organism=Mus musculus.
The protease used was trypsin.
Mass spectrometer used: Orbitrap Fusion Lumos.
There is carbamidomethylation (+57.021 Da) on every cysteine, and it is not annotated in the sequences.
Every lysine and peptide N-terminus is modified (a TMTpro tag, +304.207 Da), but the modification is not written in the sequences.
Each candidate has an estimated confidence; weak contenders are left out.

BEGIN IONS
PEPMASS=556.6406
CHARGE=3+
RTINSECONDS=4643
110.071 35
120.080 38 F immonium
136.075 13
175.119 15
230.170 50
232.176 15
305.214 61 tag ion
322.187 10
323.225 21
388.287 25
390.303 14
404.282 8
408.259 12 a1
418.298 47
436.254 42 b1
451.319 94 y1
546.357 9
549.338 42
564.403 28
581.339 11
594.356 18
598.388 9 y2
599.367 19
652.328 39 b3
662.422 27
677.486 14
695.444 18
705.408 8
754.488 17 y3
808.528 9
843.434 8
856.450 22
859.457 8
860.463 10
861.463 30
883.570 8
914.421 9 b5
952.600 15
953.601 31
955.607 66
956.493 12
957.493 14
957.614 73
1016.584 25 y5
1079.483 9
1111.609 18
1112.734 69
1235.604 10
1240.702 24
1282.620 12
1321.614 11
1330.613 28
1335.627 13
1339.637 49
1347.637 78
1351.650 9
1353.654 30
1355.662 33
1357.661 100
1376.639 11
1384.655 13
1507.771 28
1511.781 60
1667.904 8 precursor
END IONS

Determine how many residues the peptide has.
8 residues in total.

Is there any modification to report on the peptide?
Negative.

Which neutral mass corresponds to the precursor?
With 1.00728 as the proton mass, (m/z − 1.00728) × 3 = 1666.900 Da.

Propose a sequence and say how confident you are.
  MTDFDRFK: 0.99